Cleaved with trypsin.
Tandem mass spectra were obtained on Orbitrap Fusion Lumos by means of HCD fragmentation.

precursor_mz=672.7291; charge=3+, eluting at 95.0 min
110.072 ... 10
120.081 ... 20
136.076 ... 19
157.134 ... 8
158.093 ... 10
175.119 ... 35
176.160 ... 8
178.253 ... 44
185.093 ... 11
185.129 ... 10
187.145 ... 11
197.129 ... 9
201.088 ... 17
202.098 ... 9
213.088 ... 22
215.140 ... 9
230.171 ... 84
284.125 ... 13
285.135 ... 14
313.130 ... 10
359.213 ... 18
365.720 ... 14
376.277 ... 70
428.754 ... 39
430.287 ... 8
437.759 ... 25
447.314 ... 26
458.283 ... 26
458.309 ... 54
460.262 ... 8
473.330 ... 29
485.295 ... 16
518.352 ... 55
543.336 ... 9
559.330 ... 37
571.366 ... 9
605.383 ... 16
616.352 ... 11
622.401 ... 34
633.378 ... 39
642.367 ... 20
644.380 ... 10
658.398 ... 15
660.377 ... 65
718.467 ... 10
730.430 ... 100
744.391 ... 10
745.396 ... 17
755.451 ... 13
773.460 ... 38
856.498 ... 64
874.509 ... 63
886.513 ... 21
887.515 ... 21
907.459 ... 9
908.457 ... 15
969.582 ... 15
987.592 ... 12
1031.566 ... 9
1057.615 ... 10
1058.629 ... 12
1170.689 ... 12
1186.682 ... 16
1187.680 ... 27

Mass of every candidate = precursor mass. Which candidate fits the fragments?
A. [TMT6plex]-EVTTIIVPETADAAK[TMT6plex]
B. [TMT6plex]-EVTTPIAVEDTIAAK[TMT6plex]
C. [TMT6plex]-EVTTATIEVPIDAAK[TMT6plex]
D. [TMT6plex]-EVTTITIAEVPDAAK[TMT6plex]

D, i.e. [TMT6plex]-EVTTITIAEVPDAAK[TMT6plex].

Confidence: 99%
Peak assignments: 376.277 y1 | 447.314 y2 | 518.352 y3 | 633.378 y4 | 730.430 y5 | 365.720 y5++ | 359.213 b1 | 458.283 b2 | 559.330 b3 | 660.377 b4 | 773.460 b5 | 874.509 b6 | 987.592 b7 | 1058.629 b8 | 1187.680 b9 | 616.352 y4-NH3 | 642.367 b4-H2O | 755.451 b5-H2O | 856.498 b6-H2O | 969.582 b7-H2O | 430.287 a2 | 157.134 int. IA-CO | 185.093 int. PD-CO | 185.129 int. IA | 187.145 int. TI-CO | 197.129 int. VP | 201.088 int. AE | 213.088 int. PD | 215.140 int. TI | 284.125 int. PDA | 230.171 whole tag